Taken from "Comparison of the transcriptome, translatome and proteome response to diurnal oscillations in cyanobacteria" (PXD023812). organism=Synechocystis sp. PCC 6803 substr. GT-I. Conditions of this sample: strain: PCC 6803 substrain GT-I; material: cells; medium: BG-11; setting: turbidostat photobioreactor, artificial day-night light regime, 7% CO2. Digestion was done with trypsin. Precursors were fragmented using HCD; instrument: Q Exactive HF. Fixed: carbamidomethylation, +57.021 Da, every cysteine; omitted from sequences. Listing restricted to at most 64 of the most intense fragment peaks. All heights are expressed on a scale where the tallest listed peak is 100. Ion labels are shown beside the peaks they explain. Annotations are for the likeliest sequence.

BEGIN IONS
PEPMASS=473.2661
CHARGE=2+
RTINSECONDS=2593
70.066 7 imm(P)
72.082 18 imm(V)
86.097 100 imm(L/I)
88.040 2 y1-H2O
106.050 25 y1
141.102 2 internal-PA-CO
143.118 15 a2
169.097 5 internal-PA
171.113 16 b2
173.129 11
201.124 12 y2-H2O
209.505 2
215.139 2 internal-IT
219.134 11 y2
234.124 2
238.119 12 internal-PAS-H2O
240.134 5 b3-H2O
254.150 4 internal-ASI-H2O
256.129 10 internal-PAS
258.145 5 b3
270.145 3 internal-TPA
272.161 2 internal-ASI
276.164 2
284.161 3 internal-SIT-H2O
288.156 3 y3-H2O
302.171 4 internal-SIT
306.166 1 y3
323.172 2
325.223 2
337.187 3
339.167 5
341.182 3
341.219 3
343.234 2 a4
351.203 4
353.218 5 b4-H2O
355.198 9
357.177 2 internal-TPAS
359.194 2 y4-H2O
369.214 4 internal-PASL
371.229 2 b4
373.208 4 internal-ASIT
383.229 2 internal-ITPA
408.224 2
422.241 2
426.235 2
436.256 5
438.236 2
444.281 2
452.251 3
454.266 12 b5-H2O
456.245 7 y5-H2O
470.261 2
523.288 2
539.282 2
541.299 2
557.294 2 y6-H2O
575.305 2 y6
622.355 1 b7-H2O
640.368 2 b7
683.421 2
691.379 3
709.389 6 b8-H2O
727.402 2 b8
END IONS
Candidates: {"VASITPASLS": "99%"}
Formula: C41H72N10O15; Calculated mass: 944.5179 Da; Error: -0.2 ppm; Matched intensity: 80%